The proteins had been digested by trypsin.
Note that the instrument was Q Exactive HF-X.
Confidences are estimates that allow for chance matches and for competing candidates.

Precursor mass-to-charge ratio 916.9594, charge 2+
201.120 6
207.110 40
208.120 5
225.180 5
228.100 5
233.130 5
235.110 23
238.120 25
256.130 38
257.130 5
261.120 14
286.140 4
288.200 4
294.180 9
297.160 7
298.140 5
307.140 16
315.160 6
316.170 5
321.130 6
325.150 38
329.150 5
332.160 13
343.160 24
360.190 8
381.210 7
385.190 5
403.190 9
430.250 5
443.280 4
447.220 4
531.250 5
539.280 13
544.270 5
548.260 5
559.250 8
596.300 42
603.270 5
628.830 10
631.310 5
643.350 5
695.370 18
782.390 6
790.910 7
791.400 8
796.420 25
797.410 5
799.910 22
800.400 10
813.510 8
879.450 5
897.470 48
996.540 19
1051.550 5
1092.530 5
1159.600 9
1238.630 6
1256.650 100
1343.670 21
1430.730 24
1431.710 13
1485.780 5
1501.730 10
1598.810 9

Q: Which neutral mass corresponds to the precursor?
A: 1831.904 Da, obtained as 2 × (m/z − 1.00728).

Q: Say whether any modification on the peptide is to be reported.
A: Nope.

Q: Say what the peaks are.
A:
a2+ 207.110
b2+ 235.110
int PAS-H2O 238.120
int PAS 256.130
y2+ 294.180
b3+ 332.160
int PASS 343.160
int PYV 360.190
y3+ 381.210
b4-H2O+ 385.190
b4+ 403.190
int SPYV 447.220
y5+ 539.280
b6-H2O+ 559.250
y6+ 596.300
y12++ 628.830
y7+ 695.370
y16-H2O++ 790.910
y16-NH3++ 791.400
y8+ 796.420
y16++ 799.910
y9-H2O+ 879.450
y9+ 897.470
y10+ 996.540
y11+ 1159.600
y12-H2O+ 1238.630
y12+ 1256.650
y13+ 1343.670
y14+ 1430.730
y15+ 1501.730
y16+ 1598.810

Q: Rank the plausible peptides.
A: SFPASSPYVTTVGGTSFK (near certain, 99%)

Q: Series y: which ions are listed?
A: y2, y3, y5, y6, y7, y8, y9, y10, y11, y12, y13, y14, y15 and y16.

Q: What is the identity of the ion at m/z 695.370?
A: The peak at m/z 695.370 is the ion y7+, which here means the last 7 residues (VGGTSFK), charge 1+.

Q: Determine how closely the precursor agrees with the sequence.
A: Using the theoretical m/z of 916.9569, one obtains an error of +2.7 ppm.